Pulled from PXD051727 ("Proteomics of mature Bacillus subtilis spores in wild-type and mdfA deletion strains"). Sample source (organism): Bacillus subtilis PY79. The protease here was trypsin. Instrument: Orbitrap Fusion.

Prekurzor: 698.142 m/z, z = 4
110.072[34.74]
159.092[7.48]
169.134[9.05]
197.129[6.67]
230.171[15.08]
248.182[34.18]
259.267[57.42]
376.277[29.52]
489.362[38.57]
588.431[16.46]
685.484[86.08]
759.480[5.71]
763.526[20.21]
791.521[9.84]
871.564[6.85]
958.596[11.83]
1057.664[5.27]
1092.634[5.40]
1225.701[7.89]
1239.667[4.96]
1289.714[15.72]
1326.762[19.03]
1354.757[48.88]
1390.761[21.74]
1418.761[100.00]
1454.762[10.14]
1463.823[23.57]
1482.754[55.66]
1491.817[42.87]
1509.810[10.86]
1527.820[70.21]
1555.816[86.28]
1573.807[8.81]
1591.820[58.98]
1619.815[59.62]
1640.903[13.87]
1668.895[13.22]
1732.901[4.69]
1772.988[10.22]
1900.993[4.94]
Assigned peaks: immonium H 110.072 | immonium W 159.092 | tag ion 230.171 | y1 376.277 | y2 489.362 | y3 588.431 | y4 685.484 | a3 763.526 | b3 791.521 | y5 871.564 | y6 958.596 | y7 1057.664 | b6 1092.634 | b7 1239.667 | b9-CH4SO 1289.714 | b10-CH4SO 1418.761 | a10 1454.762 | b10 1482.754 | b11-CH4SO 1555.816 | a11 1591.820 | b11 1619.815 | b12-CH4SO 1668.895 | b12 1732.901 | b14-H2O 1900.993
Best candidate: (+229.16)-GK(+229.16)FPM(+15.99)GM(+15.99)GGEHLVSWPVIK(+229.16)
Conf.: 0.99
Other candidates: -
Mods: a TMT 6/10/11-plex tag on the N-terminus, a TMT 6/10/11-plex tag on K2, oxidation on M5, oxidation on M7 and a TMT 6/10/11-plex tag on K19
Theoretical neutral mass: 2788.5377 Da
Matched intensity: 64%
Cleavages seen: 12 of 18
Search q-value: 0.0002
Taxon: Bacillus subtilis
Order not fixed by the main ion series: G1-F3, P4-G6, G8-E10